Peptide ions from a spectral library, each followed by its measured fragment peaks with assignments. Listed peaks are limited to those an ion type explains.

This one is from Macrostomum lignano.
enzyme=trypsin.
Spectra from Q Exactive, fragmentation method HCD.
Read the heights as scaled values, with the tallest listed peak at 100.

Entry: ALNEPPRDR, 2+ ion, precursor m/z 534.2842
112.087 9 imm. R-NH3
157.134 42 a2
158.092 7 y1-NH3
175.119 59 y1
185.129 22 b2
299.171 17 b3
311.675 8 y5-H2O++
312.166 14 y5-NH3++
320.680 100 y5++
376.196 5 y6-H2O++
442.222 16 y7++
466.242 14 internal PPRD
498.761 10 y8++
525.287 19 y4-H2O
526.272 11 y4-NH3
622.342 9 y5-H2O
623.325 34 y5-NH3
640.353 16 y5
866.411 10 y7-NH3
893.449 16 b8
Confidence: 98%

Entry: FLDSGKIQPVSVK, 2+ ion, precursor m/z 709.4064
101.072 11 imm. Q
120.081 100 imm. F
129.102 70 y1-H2O
130.086 21 y1-NH3
147.113 39 y1
233.165 43 a2
246.181 7 y2
261.160 14 b2
284.160 8 internal PVS
333.214 14 y3
376.186 6 b3
529.336 24 y5
770.478 8 y7
1157.644 7 y11
Confidence: 99%

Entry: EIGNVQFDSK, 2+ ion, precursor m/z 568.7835
101.072 6 imm. Q
102.056 9 a1
120.081 7 imm. F
129.102 27 y1-H2O
130.086 8 y1-NH3
147.113 17 y1
172.072 24 internal GN
215.139 100 a2
216.132 6 y2-H2O
225.124 22 b2-H2O
228.134 8 internal VQ
234.145 47 y2
243.134 6 b2
271.140 12 internal GNV
282.145 4 b3-H2O
331.161 4 y3-H2O
349.172 19 y3
391.161 5 internal QFD
396.188 9 b4-H2O
397.170 5 b4-NH3
399.199 4 internal GNVQ
478.230 5 y4-H2O
495.257 14 b5-H2O
496.240 33 y4
606.289 12 y5-H2O
607.273 20 y5-NH3
624.299 20 y5
723.368 14 y6
837.411 4 y7
877.406 6 y8-NH3
894.432 33 y8
Confidence: 99%

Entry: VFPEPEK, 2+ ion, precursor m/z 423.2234
102.055 6 imm. E
120.081 100 imm. F
129.102 32 y1-H2O
130.086 10 y1-NH3
147.113 22 y1
199.108 16 internal PE-CO
219.149 55 a2
227.103 29 internal PE
247.144 6 b2
258.145 5 y2-H2O
276.156 7 y2
300.156 12 y5++
355.198 4 y3-H2O
373.208 81 y3
484.240 8 y4-H2O
502.251 3 y4
599.304 24 y5
Confidence: 99%

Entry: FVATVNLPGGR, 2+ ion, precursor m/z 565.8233
120.081 99 imm. F
143.118 3 internal VA-CO
145.097 3 internal AT-CO
155.082 4 internal PG
171.113 3 internal VA
173.092 6 internal AT
173.129 7 internal TV-CO
175.119 13 y1
183.113 3 internal TV-H2O
201.124 5 internal TV
214.119 4 internal VN
219.149 100 a2
247.144 45 b2
254.150 9 internal VAT-H2O
272.158 3 internal VAT
289.162 3 y3
315.166 3 internal TVN
318.181 8 b3
369.188 17 y4-NH3
386.215 44 y4
401.219 7 b4-H2O
419.229 4 b4
499.299 13 y5
596.315 4 y6-NH3
613.342 42 y6
712.411 22 y7
795.443 5 y8-H2O
813.458 29 y8
866.484 6 y9-H2O
884.495 76 y9
983.562 3 y10
Confidence: 90%